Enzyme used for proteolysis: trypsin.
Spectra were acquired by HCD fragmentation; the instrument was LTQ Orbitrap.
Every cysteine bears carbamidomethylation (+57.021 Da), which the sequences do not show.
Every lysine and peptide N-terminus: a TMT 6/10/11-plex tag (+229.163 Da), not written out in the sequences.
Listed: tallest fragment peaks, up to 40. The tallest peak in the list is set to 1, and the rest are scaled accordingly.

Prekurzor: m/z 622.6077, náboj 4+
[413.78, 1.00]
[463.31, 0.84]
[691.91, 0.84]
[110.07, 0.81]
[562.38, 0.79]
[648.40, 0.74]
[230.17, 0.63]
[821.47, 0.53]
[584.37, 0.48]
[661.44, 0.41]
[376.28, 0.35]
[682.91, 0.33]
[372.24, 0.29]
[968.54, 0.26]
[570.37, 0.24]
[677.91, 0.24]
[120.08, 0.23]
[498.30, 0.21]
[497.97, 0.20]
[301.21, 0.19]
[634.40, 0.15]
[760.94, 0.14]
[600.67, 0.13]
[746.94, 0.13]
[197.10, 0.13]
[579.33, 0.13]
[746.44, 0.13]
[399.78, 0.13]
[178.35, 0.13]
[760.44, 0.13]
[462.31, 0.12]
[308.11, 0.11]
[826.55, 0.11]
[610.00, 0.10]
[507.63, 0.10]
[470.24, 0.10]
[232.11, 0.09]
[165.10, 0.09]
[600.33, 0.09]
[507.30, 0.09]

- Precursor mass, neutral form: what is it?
  Result 2486.402 Da; calc: (m/z − 1.00728) × 4.

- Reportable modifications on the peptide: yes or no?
  No, none.

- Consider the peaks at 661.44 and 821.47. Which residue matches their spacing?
  They sit 160.03 apart, and that matches cysteine (C) with carbamidomethylation (residue mass 160.03).

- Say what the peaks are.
  m/z 376.28: y1
m/z 463.31: y2
m/z 562.38: y3
m/z 661.44: y4
m/z 821.47: y5
m/z 968.54: y6
m/z 301.21: b1
m/z 372.24: b2
m/z 826.55: b4
m/z 413.78: b4++
m/z 462.31: b5++
m/z 584.37: b7++
m/z 648.40: b8++
m/z 691.91: b9++
m/z 760.44: b10++
m/z 507.30: b10+++
m/z 682.91: b9-H2O++
m/z 308.11: internal-FC
m/z 470.24: internal-PPFQ
m/z 110.07: imm(H)
m/z 120.08: imm(F)
m/z 230.17: tag ion
m/z 507.63: b10+++ isotope
m/z 760.94: b10++ isotope

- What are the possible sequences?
  AAPKPPFQSHFCVVSK
P(correct): 99%

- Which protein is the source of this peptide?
  DNA polymerase alpha catalytic subunit (POLA1, P09884, Homo sapiens), residues 573 to 588.

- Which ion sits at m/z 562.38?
  For m/z 562.38, the assignment is y3: the last 3 residues (VSK), charge 1+.

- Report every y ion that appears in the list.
  y1, y2, y3, y4, y5 and y6.